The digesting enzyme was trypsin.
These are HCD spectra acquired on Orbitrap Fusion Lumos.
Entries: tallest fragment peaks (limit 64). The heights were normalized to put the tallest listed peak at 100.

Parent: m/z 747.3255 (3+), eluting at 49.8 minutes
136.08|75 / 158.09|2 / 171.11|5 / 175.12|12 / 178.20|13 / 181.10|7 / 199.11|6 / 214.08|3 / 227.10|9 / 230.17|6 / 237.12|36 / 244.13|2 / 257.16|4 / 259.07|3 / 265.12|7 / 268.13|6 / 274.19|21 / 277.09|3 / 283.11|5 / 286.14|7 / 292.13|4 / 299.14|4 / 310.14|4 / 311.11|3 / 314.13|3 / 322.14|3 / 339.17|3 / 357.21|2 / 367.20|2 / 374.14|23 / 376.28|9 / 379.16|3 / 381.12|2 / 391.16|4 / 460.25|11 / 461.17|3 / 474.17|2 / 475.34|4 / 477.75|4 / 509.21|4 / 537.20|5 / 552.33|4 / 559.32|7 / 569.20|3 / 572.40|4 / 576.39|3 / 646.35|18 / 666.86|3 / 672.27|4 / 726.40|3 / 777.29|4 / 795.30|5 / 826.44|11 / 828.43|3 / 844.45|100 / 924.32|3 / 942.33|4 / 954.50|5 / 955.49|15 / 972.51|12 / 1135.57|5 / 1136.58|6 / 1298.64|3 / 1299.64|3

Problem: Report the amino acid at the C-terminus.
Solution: R = arginine.

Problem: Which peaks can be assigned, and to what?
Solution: Imm-Y (136.08); y1-NH3 (158.09); int(PT-CO) (171.11); y1 (175.12); int(PT-H2O) (181.10); int(PT) (199.11); int(PE) (227.10); a2 (237.12); int(SVG) (244.13); y2-NH3 (257.16); int(EM(+15.99)-H2O) (259.07); b2 (265.12); int(PTS-H2O) (268.13); y2 (274.19); int(EM(+15.99)) (277.09); int(M(+15.99)Y-CO) (283.11); int(PTS) (286.14); int(YQ) (292.13); int(M(+15.99)Y) (311.11); int(SPE) (314.13); b3 (322.14); int(PEM(+15.99)) (374.14); int(YGC(+57.02)) (381.12); y4 (460.25); int(SPEM(+15.99)) (461.17); int(M(+15.99)YY) (474.17); y9-H2O^2 (477.75); int(PEM(+15.99)Y) (537.20); y5 (559.32); b5 (569.20); y6 (646.35); b7-H2O (777.29); b7 (795.30); y8-H2O (826.44); y8 (844.45); b8-H2O (924.32); b8 (942.33); y9-H2O (954.50); y9-NH3 (955.49); y9 (972.51); y10 (1135.57); y10+i (1136.58); y11 (1298.64); y11+i (1299.64)

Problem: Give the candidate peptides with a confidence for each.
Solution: TYGC(+57.02)SPEM(+15.99)YYQPTSVGEVR
Estimated probability: 99%
Other candidates: n/a

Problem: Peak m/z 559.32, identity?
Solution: Identity of m/z 559.32: y5 - the last 5 residues (VGEVR), charge 1+.

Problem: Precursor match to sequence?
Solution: The expected m/z is 747.3260, making the error -0.7 ppm.

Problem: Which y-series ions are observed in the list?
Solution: y1, y2, y4, y5, y6, y8, y9, y10 and y11.

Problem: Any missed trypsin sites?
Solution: It has none.